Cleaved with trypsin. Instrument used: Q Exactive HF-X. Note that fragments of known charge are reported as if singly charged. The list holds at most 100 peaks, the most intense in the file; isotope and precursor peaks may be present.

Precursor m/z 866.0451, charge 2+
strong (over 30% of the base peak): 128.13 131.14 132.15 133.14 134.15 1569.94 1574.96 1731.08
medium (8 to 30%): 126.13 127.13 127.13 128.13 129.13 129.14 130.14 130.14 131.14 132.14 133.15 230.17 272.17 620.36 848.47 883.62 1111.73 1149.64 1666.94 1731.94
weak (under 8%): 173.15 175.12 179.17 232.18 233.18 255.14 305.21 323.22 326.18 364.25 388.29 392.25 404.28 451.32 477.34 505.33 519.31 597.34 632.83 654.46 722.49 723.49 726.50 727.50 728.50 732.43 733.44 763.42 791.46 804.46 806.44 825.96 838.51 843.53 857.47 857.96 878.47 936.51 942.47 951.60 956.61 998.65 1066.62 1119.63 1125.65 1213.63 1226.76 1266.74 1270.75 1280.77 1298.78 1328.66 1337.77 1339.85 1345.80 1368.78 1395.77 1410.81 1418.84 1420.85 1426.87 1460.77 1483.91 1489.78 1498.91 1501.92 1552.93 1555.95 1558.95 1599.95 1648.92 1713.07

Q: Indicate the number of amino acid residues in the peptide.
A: Residues: 7.

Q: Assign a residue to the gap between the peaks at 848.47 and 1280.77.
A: Peak-to-peak difference 432.30; matches lysine (K) with a TMTpro tag, residue mass 432.30.

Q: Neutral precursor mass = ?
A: Computed: 1730.076 Da. Method: (m/z − 1.00728) × 2.

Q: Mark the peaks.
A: y1 +K(tmtpro) = 451.32, y2 +K(tmtpro) = 883.62, y3 +D = 998.65, y4 +L = 1111.73, y5 +D = 1226.76, y6 +I = 1339.85, b1 +(tmtpro)-S = 392.25, b2 +I = 505.33, b3 +D = 620.36, b4 +L = 733.44, b5 +D = 848.47, b6 +K(tmtpro) = 1280.77, a1 = 364.25, a2 = 477.34, parent = 1731.08, intact tag = 305.21, reporter = 126.13, reporter = 127.13, reporter = 127.13, reporter = 128.13, reporter = 128.13, reporter = 129.13, reporter = 129.14, reporter = 130.14, reporter = 130.14, reporter = 131.14, reporter = 131.14, reporter = 132.14, reporter = 132.15, reporter = 133.14, reporter = 133.15, reporter = 134.15

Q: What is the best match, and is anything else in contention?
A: (tmtpro)-SIDLDK(tmtpro)K(tmtpro) - 99%